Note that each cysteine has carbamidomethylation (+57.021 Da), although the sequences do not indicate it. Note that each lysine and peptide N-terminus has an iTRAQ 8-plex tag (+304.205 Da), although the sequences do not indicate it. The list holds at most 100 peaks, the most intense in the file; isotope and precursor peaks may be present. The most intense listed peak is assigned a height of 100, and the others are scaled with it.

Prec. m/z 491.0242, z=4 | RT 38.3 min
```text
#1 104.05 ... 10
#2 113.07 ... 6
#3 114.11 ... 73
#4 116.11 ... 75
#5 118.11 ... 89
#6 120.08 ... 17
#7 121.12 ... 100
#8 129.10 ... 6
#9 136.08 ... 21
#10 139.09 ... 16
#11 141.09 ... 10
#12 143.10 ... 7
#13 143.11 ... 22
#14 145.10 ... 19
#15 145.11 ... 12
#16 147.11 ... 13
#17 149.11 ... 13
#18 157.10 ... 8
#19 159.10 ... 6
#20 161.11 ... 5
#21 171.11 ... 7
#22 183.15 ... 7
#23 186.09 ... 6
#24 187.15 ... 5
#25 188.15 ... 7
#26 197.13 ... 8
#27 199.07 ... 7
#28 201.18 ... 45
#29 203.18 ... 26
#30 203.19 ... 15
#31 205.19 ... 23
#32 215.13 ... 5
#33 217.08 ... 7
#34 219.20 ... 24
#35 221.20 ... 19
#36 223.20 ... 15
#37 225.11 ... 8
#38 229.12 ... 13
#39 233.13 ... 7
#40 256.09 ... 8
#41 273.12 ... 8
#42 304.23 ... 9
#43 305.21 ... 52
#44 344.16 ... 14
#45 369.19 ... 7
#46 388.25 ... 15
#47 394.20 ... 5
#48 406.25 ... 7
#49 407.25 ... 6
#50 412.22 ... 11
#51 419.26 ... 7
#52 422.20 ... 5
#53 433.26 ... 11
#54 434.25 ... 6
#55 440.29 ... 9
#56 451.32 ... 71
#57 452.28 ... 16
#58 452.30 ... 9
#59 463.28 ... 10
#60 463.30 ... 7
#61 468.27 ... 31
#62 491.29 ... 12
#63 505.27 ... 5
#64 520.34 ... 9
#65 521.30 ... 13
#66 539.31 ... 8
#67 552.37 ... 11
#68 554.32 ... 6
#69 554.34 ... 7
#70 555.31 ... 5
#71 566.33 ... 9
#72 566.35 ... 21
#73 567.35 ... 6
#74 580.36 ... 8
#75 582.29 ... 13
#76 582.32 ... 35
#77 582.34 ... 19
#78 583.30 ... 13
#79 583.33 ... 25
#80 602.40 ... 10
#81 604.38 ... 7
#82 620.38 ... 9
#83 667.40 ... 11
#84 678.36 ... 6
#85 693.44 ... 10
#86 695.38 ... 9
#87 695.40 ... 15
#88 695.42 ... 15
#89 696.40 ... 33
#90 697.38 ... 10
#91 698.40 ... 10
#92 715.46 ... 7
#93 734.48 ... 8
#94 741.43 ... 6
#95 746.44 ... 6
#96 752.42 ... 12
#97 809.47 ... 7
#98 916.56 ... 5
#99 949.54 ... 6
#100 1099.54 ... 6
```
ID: YNILGTNAIMDK 0.99
PTMs: only the fixed ones
Molecular formula: C73[13C]14H145N21[15N]2O25S
Share of listed intensity explained: 41%
Bonds covered: 5 of 11
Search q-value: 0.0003
Order not shown by the fragments: L4-I9, M10-D11
What each peak is: 121.12 = reporter; 118.11 = reporter; 116.11 = reporter; 114.11 = reporter; 451.32 = y1; 305.21 = whole tag; 582.32 = b2; 468.27 = b1; 136.08 = imm(Y); 695.40 = b3; 344.16 = int(GTNA); 667.40 = a3; 697.38 = y3; 104.05 = imm(M); 273.12 = int(GTN); 554.32 = a2; 678.36 = b3-NH3

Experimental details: The sample originates from Felis catus. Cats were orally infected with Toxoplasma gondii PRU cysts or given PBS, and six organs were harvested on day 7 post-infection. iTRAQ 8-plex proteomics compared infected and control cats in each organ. Recorded for this sample: time: 7 days post-infection. Protease: trypsin. Source instrument: TripleTOF 5600.